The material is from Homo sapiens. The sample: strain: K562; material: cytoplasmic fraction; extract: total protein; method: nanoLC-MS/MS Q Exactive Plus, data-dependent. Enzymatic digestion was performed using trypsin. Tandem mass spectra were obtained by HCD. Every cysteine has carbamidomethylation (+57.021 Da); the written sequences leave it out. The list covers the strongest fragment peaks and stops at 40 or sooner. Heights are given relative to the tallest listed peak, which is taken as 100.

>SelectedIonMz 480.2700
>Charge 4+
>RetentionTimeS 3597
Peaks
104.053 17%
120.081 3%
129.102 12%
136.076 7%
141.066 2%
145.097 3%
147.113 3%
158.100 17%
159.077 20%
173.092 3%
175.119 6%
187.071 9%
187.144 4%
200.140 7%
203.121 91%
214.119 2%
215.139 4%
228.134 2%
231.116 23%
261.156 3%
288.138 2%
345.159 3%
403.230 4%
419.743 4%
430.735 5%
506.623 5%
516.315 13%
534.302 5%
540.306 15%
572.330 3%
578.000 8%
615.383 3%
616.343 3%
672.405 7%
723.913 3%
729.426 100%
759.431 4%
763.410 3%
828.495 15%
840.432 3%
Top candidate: DALTAEKSKIETEIKNK
Confidence: 90%
Also possible: n/a
Mods: none
Monoisotopic mass: 1917.0419 Da
Precursor error: +4.7 ppm
Cleavages seen: 6 of 16
Source protein: Calcyclin-binding protein (CACYBP, Q9HB71)
Location: 27-43
Residues the ladder does not order: D1-A2, E6-K15
Ion assignments: 147.113 y1, 261.156 y2, 723.913 y12++, 759.431 y13++, 506.623 y13+++, 540.306 y14+++, 578.000 y15+++, 187.071 b2, 129.102 y1-H2O, 159.077 a2